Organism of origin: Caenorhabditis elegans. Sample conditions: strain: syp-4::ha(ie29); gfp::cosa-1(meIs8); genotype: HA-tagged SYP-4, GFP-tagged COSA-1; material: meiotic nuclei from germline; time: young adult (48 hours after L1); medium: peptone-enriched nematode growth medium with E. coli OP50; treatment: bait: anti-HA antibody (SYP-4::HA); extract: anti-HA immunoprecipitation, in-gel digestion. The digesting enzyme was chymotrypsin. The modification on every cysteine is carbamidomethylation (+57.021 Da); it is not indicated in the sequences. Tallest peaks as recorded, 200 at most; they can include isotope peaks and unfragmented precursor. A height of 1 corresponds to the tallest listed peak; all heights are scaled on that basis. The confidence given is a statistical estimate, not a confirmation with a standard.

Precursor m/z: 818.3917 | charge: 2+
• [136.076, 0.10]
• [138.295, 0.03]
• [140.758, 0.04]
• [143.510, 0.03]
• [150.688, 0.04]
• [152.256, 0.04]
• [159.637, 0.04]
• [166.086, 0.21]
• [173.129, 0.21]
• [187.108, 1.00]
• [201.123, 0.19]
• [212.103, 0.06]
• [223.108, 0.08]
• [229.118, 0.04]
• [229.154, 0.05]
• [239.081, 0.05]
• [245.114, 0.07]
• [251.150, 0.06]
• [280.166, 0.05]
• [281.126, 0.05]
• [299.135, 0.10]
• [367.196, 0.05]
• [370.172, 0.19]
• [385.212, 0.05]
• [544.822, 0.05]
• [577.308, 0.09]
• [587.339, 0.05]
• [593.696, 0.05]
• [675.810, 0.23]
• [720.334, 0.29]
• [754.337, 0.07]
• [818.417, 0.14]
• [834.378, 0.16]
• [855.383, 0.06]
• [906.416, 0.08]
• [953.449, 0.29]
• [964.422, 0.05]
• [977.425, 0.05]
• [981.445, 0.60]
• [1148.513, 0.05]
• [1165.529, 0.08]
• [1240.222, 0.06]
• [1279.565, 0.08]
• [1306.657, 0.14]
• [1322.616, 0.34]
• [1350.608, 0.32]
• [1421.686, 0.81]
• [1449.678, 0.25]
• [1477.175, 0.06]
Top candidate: DLRYGDNFPSNAVPA
Confidence: 99%
Precursor mass error: -0.0 ppm | Explained intensity: 72% | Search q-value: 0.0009 | Protein: Nematode Specific Peptide family (nsph-2, Q94401) | Position in protein: 181-195 | Termini: one end was not made by the enzyme | Order not fixed by the main ion series: D1-L2, R3-D6, P9-S10, P14-A15
Peak assignments: imm. Y (136.076), y2 (187.108), a2 (201.123), b2 (229.118), int PSN-H2O (281.126), int PSN (299.135), int PSNA (370.172), b12++ (675.810), b6 (720.334), b7 (834.378), a8 (953.449), b8-NH3 (964.422), b8 (981.445), b10-NH3 (1148.513), b10 (1165.529), b11 (1279.565), a12 (1322.616), b12 (1350.608), a13 (1421.686), b13 (1449.678)